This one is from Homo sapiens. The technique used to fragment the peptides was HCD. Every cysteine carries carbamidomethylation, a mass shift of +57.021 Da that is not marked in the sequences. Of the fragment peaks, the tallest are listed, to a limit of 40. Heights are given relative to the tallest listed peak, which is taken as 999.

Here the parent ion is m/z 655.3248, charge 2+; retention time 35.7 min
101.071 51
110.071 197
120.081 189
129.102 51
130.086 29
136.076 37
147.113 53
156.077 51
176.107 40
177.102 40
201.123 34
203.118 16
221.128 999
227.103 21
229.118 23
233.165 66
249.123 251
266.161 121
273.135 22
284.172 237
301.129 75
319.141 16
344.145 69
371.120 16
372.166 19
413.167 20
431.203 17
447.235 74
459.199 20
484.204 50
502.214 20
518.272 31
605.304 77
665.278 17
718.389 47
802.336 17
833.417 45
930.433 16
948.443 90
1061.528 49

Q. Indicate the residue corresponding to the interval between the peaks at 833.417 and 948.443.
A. Observed difference: 115.026. Matching residue: aspartate (D). Residue mass: 115.027.

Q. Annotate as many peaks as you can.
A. a2 (221.128), b2 (249.123), y2 (284.172), H immonium (110.071), F immonium (120.081), y2-H2O (266.161), y8 (948.443), y5 (605.304), YH internal (301.129), y3 (447.235), IDD internal (344.145), y1 (147.113), y1-H2O (129.102), y9 (1061.528), y6 (718.389), y7 (833.417), Y immonium (136.076), IS internal (201.123), y4 (518.272), y1-NH3 (130.086), ID internal (229.118), YH-CO internal (273.135), SAYH internal (459.199), AYH internal (372.166), y8-H2O (930.433)

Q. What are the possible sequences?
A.
1. TFIDDISAYHK (99%)

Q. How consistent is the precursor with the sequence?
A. The m/z should be 655.3248 in theory, so the error is 0.0 ppm.

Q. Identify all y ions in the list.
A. y1, y2, y3, y4, y5, y6, y7, y8 and y9.